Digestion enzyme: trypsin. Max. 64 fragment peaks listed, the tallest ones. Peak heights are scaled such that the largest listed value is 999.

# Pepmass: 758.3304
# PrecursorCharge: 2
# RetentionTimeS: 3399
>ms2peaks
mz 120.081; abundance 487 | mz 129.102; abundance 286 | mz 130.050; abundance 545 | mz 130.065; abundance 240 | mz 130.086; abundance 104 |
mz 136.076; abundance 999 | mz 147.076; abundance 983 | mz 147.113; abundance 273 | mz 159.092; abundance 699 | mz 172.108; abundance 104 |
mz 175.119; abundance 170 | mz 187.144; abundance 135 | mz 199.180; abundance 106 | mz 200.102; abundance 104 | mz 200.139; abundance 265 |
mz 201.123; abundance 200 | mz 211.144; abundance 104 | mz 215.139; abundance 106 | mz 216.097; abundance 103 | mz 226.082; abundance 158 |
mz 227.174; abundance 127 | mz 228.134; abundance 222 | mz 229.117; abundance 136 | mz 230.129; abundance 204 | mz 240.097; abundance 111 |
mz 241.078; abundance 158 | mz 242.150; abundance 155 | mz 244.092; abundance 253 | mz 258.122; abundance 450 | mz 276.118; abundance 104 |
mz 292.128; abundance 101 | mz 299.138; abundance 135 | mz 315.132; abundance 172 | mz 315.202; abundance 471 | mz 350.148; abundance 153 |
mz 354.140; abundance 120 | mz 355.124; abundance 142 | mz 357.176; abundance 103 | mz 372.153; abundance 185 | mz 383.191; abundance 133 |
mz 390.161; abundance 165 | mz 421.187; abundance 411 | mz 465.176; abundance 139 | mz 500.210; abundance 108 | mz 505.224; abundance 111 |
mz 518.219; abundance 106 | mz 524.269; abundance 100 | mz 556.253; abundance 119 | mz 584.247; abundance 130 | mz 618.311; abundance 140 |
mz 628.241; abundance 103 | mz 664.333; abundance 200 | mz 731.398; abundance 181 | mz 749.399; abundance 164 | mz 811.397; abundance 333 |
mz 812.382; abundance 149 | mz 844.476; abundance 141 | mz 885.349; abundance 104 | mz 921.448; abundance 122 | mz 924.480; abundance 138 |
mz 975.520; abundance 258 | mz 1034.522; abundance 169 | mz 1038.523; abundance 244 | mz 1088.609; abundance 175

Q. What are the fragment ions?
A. 130.050 y1-NH3, 136.076 Imm-Y, 147.076 y1, 159.092 Imm-W, 230.129 a2, 258.122 b2, 276.118 y2, 357.176 internal DLQ, 372.153 y3-H2O, 390.161 y3, 421.187 b3, 465.176 internal YWD, 500.210 y4-H2O, 518.219 y4, 556.253 a4, 584.247 b4, 628.241 internal YYWD, 885.349 b6

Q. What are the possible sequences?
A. WAYYWDLQNEQ
Conf.: 99%

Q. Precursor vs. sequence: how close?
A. The calculated m/z equals 758.3306; accordingly, the error equals -0.3 ppm.

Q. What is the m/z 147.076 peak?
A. The ion at m/z 147.076 is y1, corresponding to the last residue (Q), charge 1+.

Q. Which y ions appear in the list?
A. y1, y2, y3 and y4.